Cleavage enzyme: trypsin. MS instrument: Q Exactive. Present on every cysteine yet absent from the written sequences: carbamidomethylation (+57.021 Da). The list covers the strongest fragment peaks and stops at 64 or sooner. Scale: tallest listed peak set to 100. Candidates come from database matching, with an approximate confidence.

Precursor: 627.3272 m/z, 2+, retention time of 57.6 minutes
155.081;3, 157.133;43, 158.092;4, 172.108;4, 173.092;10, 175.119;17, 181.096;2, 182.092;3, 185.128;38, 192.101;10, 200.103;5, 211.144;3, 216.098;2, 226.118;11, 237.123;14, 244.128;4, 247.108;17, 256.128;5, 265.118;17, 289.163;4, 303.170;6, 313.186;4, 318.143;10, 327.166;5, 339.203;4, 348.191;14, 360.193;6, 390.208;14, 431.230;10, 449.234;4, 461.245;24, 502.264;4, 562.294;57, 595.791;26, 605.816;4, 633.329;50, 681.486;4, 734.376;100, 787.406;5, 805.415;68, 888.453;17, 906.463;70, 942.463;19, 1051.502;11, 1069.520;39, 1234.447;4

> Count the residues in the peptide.
Residue count: 13.

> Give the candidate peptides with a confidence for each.
* ALYTATATATGGR - 99%

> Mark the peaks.
y1 at 175.119, y3 at 289.163, y4 at 390.208, y5 at 461.245, y6 at 562.294, y7 at 633.329, y8 at 734.376, y9 at 805.415, y10 at 906.463, y11 at 1069.520, b2 at 185.128, b3 at 348.191, b4 at 449.234, y1-NH3 at 158.092, y9-H2O at 787.406, y10-H2O at 888.453, b4-H2O at 431.230, b5-H2O at 502.264, a2 at 157.133, int TA-H2O at 155.081, int TA at 173.092, int TGG at 216.098, int ATA-H2O at 226.118, int YT-CO at 237.123, int ATA at 244.128, int YT-H2O at 247.108, int YT at 265.118

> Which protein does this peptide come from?
Organic hydroperoxide resistance protein (ohr, Q9HZZ3), residues 6 to 18.

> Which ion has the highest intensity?
The m/z 734.376 peak is y8, meaning the last 8 residues (TATATGGR), charge 1+.

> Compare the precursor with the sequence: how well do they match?
The error is -1.1 ppm, given a calculated m/z of 627.3279.

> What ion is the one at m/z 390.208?
The ion observed at m/z 390.208 is y4. It represents the last 4 residues (TGGR), charge 1+.